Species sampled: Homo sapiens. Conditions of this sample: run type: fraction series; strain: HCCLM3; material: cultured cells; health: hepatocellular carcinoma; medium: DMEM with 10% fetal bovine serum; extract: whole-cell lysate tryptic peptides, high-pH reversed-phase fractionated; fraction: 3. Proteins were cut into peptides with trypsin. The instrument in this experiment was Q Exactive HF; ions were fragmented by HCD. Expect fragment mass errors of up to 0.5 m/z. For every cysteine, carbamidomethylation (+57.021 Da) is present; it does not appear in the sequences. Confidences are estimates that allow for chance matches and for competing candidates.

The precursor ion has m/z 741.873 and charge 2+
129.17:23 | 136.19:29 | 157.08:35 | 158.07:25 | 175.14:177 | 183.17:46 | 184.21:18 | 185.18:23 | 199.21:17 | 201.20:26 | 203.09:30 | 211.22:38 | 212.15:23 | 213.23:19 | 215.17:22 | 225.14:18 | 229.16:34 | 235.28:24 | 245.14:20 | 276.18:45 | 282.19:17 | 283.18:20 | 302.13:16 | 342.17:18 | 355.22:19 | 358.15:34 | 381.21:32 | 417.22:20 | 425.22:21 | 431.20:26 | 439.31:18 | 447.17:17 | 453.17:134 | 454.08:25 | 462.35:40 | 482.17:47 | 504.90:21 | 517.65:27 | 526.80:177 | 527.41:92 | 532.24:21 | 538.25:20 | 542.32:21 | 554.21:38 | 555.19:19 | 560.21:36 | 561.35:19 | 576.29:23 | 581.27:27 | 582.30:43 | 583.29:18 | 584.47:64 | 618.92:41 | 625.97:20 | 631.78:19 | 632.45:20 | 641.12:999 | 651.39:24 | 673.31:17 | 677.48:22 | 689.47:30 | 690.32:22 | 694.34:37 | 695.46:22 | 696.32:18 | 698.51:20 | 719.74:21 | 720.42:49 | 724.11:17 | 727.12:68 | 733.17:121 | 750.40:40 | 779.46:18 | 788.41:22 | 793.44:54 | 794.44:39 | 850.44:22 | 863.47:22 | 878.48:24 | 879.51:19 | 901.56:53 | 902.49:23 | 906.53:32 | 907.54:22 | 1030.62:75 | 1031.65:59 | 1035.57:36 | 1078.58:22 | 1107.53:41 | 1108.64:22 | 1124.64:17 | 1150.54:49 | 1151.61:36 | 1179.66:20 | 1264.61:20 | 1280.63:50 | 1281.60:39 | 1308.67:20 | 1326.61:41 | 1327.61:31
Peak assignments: 641.12: y12^2+, 175.14: y1, 453.17: b4, 733.17: precursor-H2O^2+, 1030.62: y10, 1031.65: y10 iso1, 901.56: y9, 1150.54: y11-NH3, 276.18: y2, 582.30: b5, 554.21: a5, 1151.61: y11-NH3 iso1, 1035.57: a10, 157.08: y1-H2O, 203.09: b2, 454.08: b4 iso1, 576.29: y6, 902.49: y9 iso1, 185.18: b2-H2O, 788.41: y8, 425.22: a4, 1308.67: b13, 583.29: b5 iso1
ID: SDIDEIVLVGGSTR with a sodium ion in place of a proton (+21.982 Da); the site is not settled
How sure: 90%
Also possible: none found
Protein match: Endoplasmic reticulum chaperone BiP (HSPA5, P11021)
Precursor neutral mass: 1481.731 Da